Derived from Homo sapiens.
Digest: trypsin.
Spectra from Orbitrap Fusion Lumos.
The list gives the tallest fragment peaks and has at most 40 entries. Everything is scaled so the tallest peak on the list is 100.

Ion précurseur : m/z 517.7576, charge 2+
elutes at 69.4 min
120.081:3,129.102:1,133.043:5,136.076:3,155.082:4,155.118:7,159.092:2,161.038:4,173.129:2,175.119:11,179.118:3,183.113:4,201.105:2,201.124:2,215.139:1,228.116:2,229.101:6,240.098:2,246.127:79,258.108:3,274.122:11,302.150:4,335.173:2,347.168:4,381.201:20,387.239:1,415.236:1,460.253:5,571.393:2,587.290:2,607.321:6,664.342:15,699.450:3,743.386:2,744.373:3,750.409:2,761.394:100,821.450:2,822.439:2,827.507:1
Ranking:
1. C(cam)LPGFLGDR (0.99)
Modified residues: carbamidomethylation on C1 | Backbone bonds with an ion: 6 of 8 | Species: Homo sapiens | Order not shown by the fragments: C1-L2, G7-D8
Assigned peaks: y1 = 175.119; y3 = 347.168; y4 = 460.253; y5 = 607.321; y6 = 664.342; y7 = 761.394; y7++ = 381.201; b2 = 274.122; y7-H2O = 743.386; y7-NH3 = 744.373; a1 = 133.043; a2 = 246.127; int. PG = 155.082; int. PGF = 302.150; int. LPGF = 415.236; immonium F = 120.081